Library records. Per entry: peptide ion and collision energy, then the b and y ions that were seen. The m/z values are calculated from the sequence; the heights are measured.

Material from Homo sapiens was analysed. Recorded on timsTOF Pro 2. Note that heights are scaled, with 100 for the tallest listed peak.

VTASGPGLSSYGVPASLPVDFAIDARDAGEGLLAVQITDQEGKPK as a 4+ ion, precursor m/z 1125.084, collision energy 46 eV
244.1656 : 7 y2
359.1925 : 16 b4
372.2605 : 44 y3
416.2140 : 36 b5
508.2746 : 38 y9²⁺
513.2667 : 9 b6
570.2882 : 15 b7
572.3038 : 22 y10²⁺
621.8381 : 17 y11²⁺
683.3723 : 50 b8
686.3832 : 14 y6
713.8986 : 31 y13²⁺
770.4043 : 41 b9
798.9514 : 29 y15²⁺
801.4101 : 23 y7
857.4363 : 23 b10
902.4578 : 15 y8
927.5020 : 24 y18²⁺
1020.4996 : 10 b11
1077.5211 : 12 b12
1143.6005 : 15 y10
1176.5895 : 100 b13
1212.6401 : 27 y23²⁺
1242.6688 : 25 y11
1273.6423 : 37 b14
1313.7059 : 16 y12
1322.6663 : 34 b27²⁺
1344.6794 : 7 b15
1431.7114 : 4 b16
1477.2670 : 16 y28²⁺
1479.7277 : 7 b31²⁺
1544.7955 : 19 b17
1592.8116 : 20 b33²⁺

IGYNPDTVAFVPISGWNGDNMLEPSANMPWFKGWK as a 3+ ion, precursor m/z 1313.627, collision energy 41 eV
448.2191 : 32 b4
761.3464 : 62 b7
860.4149 : 100 b8
931.4520 : 28 b9
1177.5887 : 30 b11
1381.6464 : 44 y24²⁺
1431.1805 : 23 y25²⁺
1504.7147 : 30 y26²⁺
1540.2333 : 19 y27²⁺

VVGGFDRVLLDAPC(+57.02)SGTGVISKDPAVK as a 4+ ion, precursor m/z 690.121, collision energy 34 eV
313.1870 : 52 b4
317.2183 : 79 y3
414.2711 : 94 y4
415.7296 : 100 b8²⁺
429.2582 : 6 y8²⁺
472.2716 : 83 b9²⁺
478.7924 : 66 y9²⁺
575.2824 : 32 b6
586.3271 : 77 b11²⁺
621.8457 : 49 b12²⁺
629.8537 : 66 y13²⁺
657.3930 : 21 y6
731.3835 : 75 b7
744.4250 : 71 y7
758.3954 : 62 y15²⁺
793.9034 : 68 b15²⁺
793.9140 : 76 y16²⁺
830.4519 : 45 b8
851.4274 : 66 y17²⁺
857.5091 : 69 y8
1013.5990 : 53 y10
1114.6466 : 46 y11
1115.0885 : 44 b22²⁺
1171.6470 : 52 b11
1171.6681 : 18 y12
1242.6841 : 53 b12
1258.7002 : 16 y13

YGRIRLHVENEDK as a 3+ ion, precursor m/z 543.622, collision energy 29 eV
262.1397 : 45 y2
323.6928 : 61 b5²⁺
448.7643 : 39 b7²⁺
498.2985 : 55 b8²⁺
505.2253 : 23 y4
562.8198 : 51 b9²⁺
570.2938 : 36 y9²⁺
619.8412 : 46 b10²⁺
634.2679 : 32 y5
646.3784 : 39 b5
684.3625 : 42 b11²⁺
733.3363 : 60 y6
733.3972 : 23 y12²⁺
741.8760 : 100 b12²⁺

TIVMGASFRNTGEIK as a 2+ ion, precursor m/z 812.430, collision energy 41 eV
215.1390 : 64 b2
260.1969 : 100 y2
314.2074 : 75 b3
389.2395 : 46 y3
445.2479 : 69 b4
446.2609 : 54 y4
502.2694 : 53 b5
573.3065 : 49 b6
660.3385 : 73 b7
661.3515 : 16 y6
807.4069 : 16 b8
817.4526 : 27 y7
963.5081 : 28 b9
964.5211 : 24 y8
1051.5531 : 86 y9
1077.5510 : 39 b10
1122.5902 : 79 y10
1178.5986 : 16 b11
1179.6117 : 82 y11
1310.6521 : 23 y12
1364.6627 : 6 b13
1409.7206 : 51 y13
1477.7468 : 45 b14

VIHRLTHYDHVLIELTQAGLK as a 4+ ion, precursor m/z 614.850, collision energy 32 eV
213.1598 : 25 b2
260.1969 : 14 y2
317.2183 : 6 y3
350.2187 : 25 b3
388.2554 : 28 y4
486.7899 : 55 y9²⁺
506.3198 : 14 b4
516.3140 : 24 y5
568.3040 : 52 b9²⁺
617.3617 : 51 y6
619.4039 : 6 b5
636.8334 : 100 b10²⁺
661.3956 : 29 y12²⁺
686.3677 : 47 b11²⁺
720.4515 : 19 b6
730.4457 : 31 y7
742.9097 : 28 b12²⁺
799.4517 : 41 b13²⁺
800.4407 : 21 y14²⁺
857.5104 : 8 b7
859.4883 : 32 y8
863.9730 : 42 b14²⁺
920.5151 : 42 b15²⁺
972.5724 : 55 y9
1020.5738 : 12 b8
1085.6565 : 14 y10
1135.6007 : 18 b9
1184.7249 : 20 y11

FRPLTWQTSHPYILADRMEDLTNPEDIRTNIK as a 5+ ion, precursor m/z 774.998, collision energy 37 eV
304.1768 : 100 b2
372.7400 : 63 y6²⁺
543.3011 : 31 y9²⁺
627.8226 : 59 b10²⁺
707.3884 : 77 y12²⁺
859.4996 : 45 y7
929.4992 : 40 b7
1030.5469 : 17 b8
1085.5950 : 39 y9
1117.5789 : 51 b9
1122.5681 : 49 y19²⁺
1254.6378 : 13 b10

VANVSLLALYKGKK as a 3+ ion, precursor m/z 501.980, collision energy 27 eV
285.1557 : 59 b3
384.2242 : 54 b4
460.3242 : 33 y4
460.8000 : 46 y8²⁺
517.3420 : 67 y9²⁺
560.8581 : 100 y10²⁺
610.3923 : 60 y11²⁺
623.3875 : 96 y5
667.4138 : 52 y12²⁺
702.9323 : 87 y13²⁺
736.4716 : 79 y6
807.5087 : 36 y7
920.5928 : 64 y8
1033.6769 : 25 y9
1120.7089 : 40 y10
1219.7772 : 45 y11
1229.7252 : 47 b12

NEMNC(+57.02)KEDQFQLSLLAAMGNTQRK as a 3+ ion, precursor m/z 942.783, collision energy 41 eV
244.0928 : 44 b2
431.2725 : 65 y3
601.8373 : 70 y11²⁺
649.2068 : 70 b5
703.3846 : 87 y6
769.3242 : 100 b12²⁺
834.4250 : 52 y7
869.3822 : 54 b14²⁺
903.4882 : 84 y16²⁺
905.4622 : 50 y8
925.9242 : 81 b15²⁺
961.4427 : 43 b16²⁺
976.4993 : 70 y9
1062.4816 : 57 b18²⁺
1149.4299 : 62 b9
1202.6674 : 7 y11
1226.6072 : 54 y21²⁺

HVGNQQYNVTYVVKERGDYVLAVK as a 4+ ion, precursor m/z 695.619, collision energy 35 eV
246.1812 : 40 y2
268.6324 : 8 b5²⁺
294.1561 : 42 b3
332.6617 : 39 b6²⁺
408.1990 : 31 b4
414.1934 : 31 b7²⁺
430.3024 : 26 y4
471.2148 : 53 b8²⁺
520.7490 : 41 b9²⁺
529.3708 : 32 y5
536.2576 : 37 b5
571.2729 : 24 b10²⁺
575.3168 : 50 y10²⁺
639.3643 : 31 y11²⁺
664.3162 : 55 b6
688.8984 : 71 y12²⁺
692.4341 : 18 y6
738.4327 : 8 y13²⁺
819.9643 : 43 y14²⁺
827.3795 : 28 b7
870.4882 : 100 y15²⁺
920.0224 : 8 y16²⁺
941.4224 : 53 b8
958.4923 : 18 b16²⁺
977.0438 : 56 y17²⁺
1040.4908 : 27 b9
1044.5165 : 35 b18²⁺
1058.5754 : 56 y18²⁺
1141.5385 : 40 b10
1149.6262 : 19 y10

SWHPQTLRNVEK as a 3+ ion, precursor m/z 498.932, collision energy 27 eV
276.1554 : 38 y2
411.1775 : 33 b3
489.2667 : 24 y4
494.2827 : 54 y8²⁺
503.7645 : 36 b8²⁺
542.8091 : 71 y9²⁺
560.7859 : 54 b9²⁺
610.3202 : 64 b10²⁺
611.3386 : 100 y10²⁺
674.8415 : 29 b11²⁺
704.3782 : 30 y11²⁺
758.4519 : 20 y6
859.4996 : 26 y7
987.5582 : 31 y8
1084.6110 : 35 y9

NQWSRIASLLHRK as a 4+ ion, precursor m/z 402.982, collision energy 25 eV
277.1821 : 70 y4²⁺
303.2139 : 40 y2
412.7587 : 58 y7²⁺
440.2728 : 66 y3
547.3513 : 64 y9²⁺
553.3569 : 100 y4
585.3250 : 46 b10²⁺
590.8673 : 52 y10²⁺
666.4410 : 10 y5
683.9069 : 49 y11²⁺
753.4730 : 27 y6
824.5101 : 32 y7
937.5942 : 36 y8